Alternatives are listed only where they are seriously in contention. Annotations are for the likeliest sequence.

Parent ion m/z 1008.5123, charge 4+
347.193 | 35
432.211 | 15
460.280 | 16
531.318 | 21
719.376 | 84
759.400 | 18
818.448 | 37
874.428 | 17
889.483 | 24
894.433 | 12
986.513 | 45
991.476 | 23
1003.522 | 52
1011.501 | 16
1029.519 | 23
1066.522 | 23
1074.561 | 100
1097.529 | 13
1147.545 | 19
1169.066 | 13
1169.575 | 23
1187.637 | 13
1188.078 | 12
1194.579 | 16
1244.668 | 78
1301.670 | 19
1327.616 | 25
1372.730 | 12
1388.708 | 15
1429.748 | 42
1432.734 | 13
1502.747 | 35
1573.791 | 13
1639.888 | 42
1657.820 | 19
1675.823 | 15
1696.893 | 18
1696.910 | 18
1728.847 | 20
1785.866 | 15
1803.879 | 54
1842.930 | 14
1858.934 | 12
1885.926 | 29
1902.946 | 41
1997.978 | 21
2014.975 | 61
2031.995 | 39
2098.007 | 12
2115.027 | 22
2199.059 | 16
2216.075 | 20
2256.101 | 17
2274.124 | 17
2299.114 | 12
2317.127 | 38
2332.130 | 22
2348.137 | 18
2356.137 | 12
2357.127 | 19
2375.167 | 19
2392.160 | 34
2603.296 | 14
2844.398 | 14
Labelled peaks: 347.19 y3; 460.28 y4; 531.32 y5; 719.38 y7; 818.45 y8; 889.48 y9; 1003.52 y10; 1074.56 y11; 1187.64 y12; 1244.67 y13; 1372.73 y14; 1429.75 y15; 1639.89 y17; 1696.91 y18; 1388.71 y29^2; 1029.52 b9; 1675.82 b15; 1803.88 b17; 1902.95 b18; 2032.00 b19; 2392.16 b23; 2844.40 b28; 1842.93 b37^2; 2603.30 y27-NH3; 1657.82 b15-H2O; 1728.85 b16-H2O; 1785.87 b17-H2O; 1885.93 b18-NH3; 2014.98 b19-NH3; 2115.03 b20-H2O; 2216.08 b21-H2O; 2317.13 b22-H2O; 1188.08 b23-NH3^2
Hits:
* QLHSK[Carbamyl]TPGHPEVGYTAGVETTTGPLGQGIANAVGMAIAEK, 0.85
Modifications: carbamylation on K5; Elemental formula: C174H280N50O58S; Theoretical neutral mass: 4030.0218 Da; Precursor mass error: -0.4 ppm; Backbone bonds with an ion: 20 of 39; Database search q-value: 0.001; Observed mass: 4030.020 Da

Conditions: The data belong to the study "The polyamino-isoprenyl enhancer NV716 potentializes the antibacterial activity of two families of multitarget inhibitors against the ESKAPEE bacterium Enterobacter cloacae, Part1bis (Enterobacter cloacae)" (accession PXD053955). The material is from Enterobacter cloacae. Protease used: trypsin. Acquisition instrument: Q Exactive Plus. Where isotope peaks gave a fragment's charge, it was converted to its singly charged m/z.